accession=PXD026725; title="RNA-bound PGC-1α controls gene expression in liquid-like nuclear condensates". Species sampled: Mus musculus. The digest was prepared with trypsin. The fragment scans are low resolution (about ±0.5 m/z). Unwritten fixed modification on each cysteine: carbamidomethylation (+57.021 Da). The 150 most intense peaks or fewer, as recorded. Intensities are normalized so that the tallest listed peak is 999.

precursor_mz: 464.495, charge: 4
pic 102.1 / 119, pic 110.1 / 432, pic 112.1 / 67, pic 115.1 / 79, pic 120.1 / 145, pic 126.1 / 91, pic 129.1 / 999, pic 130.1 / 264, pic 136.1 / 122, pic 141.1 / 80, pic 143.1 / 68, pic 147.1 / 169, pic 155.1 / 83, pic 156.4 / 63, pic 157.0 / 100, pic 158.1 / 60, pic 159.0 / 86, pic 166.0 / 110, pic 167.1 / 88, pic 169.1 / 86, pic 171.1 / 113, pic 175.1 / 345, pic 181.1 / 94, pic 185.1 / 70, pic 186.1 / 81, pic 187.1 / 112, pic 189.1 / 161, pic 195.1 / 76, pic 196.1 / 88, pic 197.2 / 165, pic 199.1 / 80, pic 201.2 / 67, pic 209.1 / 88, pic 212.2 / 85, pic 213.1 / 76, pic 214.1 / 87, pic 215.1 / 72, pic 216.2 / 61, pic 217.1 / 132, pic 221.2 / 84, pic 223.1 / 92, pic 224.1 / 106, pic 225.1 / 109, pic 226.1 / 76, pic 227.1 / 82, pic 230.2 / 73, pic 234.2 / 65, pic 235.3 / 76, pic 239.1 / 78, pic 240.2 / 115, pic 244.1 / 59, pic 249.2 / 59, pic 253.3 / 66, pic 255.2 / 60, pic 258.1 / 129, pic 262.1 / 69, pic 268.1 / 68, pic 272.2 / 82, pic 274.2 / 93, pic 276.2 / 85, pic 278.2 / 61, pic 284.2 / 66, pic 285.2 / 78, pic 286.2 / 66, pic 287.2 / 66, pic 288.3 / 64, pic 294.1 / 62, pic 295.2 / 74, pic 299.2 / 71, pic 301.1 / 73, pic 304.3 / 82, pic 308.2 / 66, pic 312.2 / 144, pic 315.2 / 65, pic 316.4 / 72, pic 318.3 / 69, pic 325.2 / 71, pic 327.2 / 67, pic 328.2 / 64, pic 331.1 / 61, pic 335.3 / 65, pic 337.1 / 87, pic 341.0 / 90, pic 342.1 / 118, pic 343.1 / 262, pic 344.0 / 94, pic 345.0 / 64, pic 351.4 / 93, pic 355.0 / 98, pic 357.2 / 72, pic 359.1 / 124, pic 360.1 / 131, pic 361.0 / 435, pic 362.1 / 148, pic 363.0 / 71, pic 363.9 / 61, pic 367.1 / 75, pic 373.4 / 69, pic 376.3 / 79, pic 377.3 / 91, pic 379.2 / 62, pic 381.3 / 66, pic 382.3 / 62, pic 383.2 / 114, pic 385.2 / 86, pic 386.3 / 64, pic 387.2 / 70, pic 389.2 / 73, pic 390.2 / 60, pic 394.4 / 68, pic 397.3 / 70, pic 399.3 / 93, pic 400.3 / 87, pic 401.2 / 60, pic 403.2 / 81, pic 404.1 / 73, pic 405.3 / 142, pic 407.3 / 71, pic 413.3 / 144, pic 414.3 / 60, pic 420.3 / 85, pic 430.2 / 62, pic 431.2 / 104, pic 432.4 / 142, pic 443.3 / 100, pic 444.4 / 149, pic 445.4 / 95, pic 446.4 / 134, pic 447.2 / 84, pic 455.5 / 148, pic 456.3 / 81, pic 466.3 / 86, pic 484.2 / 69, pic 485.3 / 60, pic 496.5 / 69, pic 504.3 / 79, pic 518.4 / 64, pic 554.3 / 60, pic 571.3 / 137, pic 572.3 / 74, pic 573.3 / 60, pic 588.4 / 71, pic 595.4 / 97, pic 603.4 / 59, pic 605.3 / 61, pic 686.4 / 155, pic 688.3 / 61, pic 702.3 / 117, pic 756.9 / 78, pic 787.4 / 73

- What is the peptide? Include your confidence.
  TKLTFRPHSTDSATHR
How sure: 0.99

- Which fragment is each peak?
  - imm(H), 110.1
- imm(F), 120.1
- y1, 175.1
- b2-H2O, 212.2
- b2, 230.2
- y2, 312.2
- y3, 413.3
- b4, 444.4
- y4, 484.2
- y5, 571.3
- y6, 686.4
- y7, 787.4

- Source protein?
  RNA polymerase-associated protein LEO1 (Leo1, Q5XJE5), residues 488 to 503.

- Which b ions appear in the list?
  b2 and b4.